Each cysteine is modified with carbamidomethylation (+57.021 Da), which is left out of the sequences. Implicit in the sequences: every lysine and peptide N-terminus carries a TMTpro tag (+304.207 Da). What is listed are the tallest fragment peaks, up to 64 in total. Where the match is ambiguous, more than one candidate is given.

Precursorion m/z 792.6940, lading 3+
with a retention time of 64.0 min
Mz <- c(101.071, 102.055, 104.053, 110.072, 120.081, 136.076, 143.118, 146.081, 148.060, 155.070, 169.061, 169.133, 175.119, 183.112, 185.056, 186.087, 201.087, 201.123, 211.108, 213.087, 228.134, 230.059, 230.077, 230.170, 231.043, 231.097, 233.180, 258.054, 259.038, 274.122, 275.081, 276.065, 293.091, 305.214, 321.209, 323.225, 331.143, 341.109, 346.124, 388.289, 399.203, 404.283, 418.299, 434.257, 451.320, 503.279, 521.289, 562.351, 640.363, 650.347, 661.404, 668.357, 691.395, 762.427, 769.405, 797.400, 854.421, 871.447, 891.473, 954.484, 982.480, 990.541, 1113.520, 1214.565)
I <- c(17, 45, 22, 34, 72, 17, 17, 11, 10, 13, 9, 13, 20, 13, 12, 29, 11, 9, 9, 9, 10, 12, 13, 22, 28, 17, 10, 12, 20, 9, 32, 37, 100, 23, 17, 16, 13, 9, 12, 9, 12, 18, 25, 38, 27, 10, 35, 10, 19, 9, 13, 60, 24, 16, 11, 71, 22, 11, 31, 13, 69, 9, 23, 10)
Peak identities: 293.091: y2 +CN | 434.257: b1 +E | 521.289: b2 +S | 668.357: b3 +F | 797.400: b4 +E | 854.421: b5 +G | 982.480: b6 +Q | 1113.520: b7 +M | 1214.565: b8 +T | 275.081: y2-H2O | 276.065: y2-NH3 | 503.279: b2-H2O | 650.347: b3-H2O | 640.363: a3 | 769.405: a4 | 954.484: a6 | 186.087: int. GQ | 213.087: int. TE-H2O | 228.134: int. NI | 230.077: int. DN | 231.097: int. TE | 274.122: int. IC | 331.143: int. GIC | 346.124: int. TED | 101.071: Imm-Q | 102.055: Imm-E | 104.053: Imm-M | 120.081: Imm-F | 305.214: intact tag
Peptide matches:
1. ESFEGQMTEDNIEVGICN | 0.99
Modifications: only the fixed ones | Calculated mass: 2375.0582 Da | Mass error: +0.8 ppm | Share of listed intensity explained: 61% | Backbone bonds with an ion: 9 of 17 | Protein: Proteasome subunit alpha type-2 (PSMA2, P25787) | Protein positions: 197-214 | Specificity: one end was not made by the enzyme

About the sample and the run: The material is from Homo sapiens. Sample conditions: strain: PC3; fraction: 17. Digestion of the proteins employed trypsin. The fragmentation method was HCD, and the measurements were made on Q Exactive.